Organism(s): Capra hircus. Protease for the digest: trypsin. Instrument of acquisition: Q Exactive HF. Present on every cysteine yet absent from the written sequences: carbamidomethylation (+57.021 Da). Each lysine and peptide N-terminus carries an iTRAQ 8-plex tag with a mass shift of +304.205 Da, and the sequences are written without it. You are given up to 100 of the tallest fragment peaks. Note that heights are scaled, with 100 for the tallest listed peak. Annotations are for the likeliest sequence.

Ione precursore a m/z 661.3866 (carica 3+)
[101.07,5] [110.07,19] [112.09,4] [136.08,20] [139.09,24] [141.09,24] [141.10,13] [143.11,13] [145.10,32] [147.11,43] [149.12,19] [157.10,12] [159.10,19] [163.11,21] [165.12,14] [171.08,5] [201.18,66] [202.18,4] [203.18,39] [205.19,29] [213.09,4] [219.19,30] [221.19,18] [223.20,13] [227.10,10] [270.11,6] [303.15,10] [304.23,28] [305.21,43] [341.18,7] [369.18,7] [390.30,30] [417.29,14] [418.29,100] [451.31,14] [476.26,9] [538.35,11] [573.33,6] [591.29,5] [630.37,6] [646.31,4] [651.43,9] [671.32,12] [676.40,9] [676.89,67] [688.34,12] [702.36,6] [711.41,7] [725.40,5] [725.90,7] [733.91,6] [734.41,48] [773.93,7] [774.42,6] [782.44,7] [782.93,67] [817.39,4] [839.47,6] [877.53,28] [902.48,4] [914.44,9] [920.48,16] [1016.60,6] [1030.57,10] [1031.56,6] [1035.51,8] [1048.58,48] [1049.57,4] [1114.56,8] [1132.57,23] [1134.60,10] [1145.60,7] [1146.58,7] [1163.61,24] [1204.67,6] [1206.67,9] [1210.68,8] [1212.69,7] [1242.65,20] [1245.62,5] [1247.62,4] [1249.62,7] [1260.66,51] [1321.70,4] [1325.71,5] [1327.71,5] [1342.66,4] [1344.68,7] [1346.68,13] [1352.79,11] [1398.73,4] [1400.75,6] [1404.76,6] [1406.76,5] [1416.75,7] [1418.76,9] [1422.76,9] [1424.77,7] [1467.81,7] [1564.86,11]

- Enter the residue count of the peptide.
  Residue count: 12.

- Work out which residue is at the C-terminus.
  Lysine, written K.

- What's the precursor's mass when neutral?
  Taking the proton mass 1.00728 off the m/z and then multiplying by 3 gives 1981.138 Da.

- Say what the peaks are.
  m/z 451.31: y1
m/z 538.35: y2
m/z 651.43: y3
m/z 877.53: y5
m/z 1352.79: y9
m/z 676.89: y9++
m/z 1467.81: y10
m/z 734.41: y10++
m/z 1564.86: y11
m/z 782.93: y11++
m/z 418.29: b1
m/z 630.37: b3
m/z 1016.60: y6-NH3
m/z 725.40: y10-H2O++
m/z 725.90: y10-NH3++
m/z 773.93: y11-H2O++
m/z 774.42: y11-NH3++
m/z 390.30: a1
m/z 270.11: int. PN[Deamidated]G
m/z 369.18: int. PN[Deamidated]GV
m/z 476.26: int. GVYR
m/z 688.34: int. PN[Deamidated]GVYR
m/z 112.09: R-NH3 immonium
m/z 136.08: Y immonium

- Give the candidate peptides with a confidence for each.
    IPN[Deamidated]GVYRPELSK	98%

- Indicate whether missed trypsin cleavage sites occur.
  It has none.

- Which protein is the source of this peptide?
  Complement factor H (CFH, A0A452FF76), residues 272 to 283.

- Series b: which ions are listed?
  b1 and b3.

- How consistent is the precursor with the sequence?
  The calculated value is m/z 661.3892, and the resulting error is -3.9 ppm.